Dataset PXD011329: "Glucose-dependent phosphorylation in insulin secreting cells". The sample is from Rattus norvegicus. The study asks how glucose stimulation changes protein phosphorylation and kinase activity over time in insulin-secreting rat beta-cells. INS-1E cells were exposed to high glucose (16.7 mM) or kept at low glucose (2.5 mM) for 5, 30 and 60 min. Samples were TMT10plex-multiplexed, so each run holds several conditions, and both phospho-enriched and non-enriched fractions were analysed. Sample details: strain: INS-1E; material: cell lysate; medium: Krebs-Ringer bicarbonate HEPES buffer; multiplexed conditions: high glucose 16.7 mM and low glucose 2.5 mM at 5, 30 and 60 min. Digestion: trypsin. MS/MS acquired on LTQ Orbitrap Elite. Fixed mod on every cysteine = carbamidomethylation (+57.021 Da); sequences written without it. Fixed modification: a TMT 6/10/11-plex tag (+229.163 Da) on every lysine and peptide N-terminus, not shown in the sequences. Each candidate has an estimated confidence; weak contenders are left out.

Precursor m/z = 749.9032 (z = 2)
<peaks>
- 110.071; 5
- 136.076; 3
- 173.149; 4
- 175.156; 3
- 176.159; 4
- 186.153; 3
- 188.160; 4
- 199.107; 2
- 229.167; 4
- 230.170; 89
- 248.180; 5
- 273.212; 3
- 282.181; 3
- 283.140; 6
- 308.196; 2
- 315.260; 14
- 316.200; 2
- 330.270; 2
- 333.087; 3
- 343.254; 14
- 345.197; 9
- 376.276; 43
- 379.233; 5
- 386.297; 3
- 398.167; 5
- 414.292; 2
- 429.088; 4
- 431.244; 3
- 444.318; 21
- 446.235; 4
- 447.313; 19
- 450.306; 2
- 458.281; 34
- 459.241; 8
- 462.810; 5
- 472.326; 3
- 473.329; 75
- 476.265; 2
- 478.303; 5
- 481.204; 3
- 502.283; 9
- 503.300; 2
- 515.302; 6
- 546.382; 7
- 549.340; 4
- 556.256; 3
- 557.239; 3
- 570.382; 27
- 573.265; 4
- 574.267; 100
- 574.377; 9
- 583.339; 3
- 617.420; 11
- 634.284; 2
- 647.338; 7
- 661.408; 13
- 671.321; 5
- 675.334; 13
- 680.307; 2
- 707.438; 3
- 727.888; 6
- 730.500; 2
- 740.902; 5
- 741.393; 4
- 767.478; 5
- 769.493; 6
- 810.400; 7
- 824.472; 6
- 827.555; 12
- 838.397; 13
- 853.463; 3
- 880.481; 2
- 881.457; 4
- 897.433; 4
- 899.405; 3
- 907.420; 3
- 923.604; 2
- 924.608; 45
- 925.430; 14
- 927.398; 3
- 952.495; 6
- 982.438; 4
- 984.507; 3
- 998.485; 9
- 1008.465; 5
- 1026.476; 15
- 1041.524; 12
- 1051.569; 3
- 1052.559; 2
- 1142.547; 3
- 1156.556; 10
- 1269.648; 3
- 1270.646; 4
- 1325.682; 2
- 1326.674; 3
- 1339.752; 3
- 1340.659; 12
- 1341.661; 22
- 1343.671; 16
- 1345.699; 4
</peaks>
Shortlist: {"LDGCYSTPK": "99%"}
Formula: C60[13C]8H109N13[15N]2O20S
Error: +1.0 ppm
Matched intensity: 45%
Bond coverage: 8 of 8
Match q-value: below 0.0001
Precursor neutral mass: 1497.792 Da
Labelled peaks: 136.076 immonium Y | 230.170 cleaved tag | 315.260 a1+ | 333.087 internal DGC | 343.254 b1+ | 376.276 y1+ | 458.281 b2+ | 473.329 y2+ | 515.302 b3+ | 574.377 y3+ | 647.338 a4+ | 661.408 y4+ | 675.334 b4+ | 740.902 parent-H2O++ | 741.393 parent-NH3++ | 810.400 a5+ | 824.472 y5+ | 838.397 b5+ | 897.433 a6+ | 907.420 b6-H2O+ | 925.430 b6+ | 984.507 y6+ | 998.485 a7+ | 1008.465 b7-H2O+ | 1026.476 b7+ | 1041.524 y7+ | 1156.556 y8+